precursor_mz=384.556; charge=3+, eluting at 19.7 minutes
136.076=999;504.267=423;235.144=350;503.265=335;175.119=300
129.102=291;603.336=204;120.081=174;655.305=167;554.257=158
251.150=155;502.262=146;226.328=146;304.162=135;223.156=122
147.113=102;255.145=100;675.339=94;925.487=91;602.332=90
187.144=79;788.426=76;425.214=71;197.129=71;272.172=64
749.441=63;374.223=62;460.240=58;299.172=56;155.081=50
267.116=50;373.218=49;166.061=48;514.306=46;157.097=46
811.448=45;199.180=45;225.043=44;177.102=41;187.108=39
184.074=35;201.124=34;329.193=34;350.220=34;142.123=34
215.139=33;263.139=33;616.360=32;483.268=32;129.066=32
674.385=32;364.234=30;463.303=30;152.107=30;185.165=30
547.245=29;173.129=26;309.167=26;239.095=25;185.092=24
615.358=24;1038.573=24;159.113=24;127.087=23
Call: ILHIKQDER
Confidence in the match: probable
PTMs: none
Calculated monoisotopic mass: 1150.6459 Da
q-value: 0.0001
Labelled peaks: y1 at 175.119, a2 at 199.180, y2 at 304.162, y7^3 at 309.167, b3 at 364.234, y4 at 547.245, y5 at 675.339, y6 at 788.426, y7 at 925.487, y8 at 1038.573
Probably mixed in: HIVIATGGRPK (3+), giving y1 at 147.113, b2 at 251.150, b3 at 350.220, b4 at 463.303, y5 at 514.306, y6 at 615.358

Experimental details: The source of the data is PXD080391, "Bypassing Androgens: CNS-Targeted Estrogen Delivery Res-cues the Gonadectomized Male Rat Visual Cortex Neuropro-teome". Derived from Rattus norvegicus. Sample conditions: strain: Brown Norway; material: visual cortex. Enzyme used for proteolysis: trypsin. Data were collected on Orbitrap Exploris 480.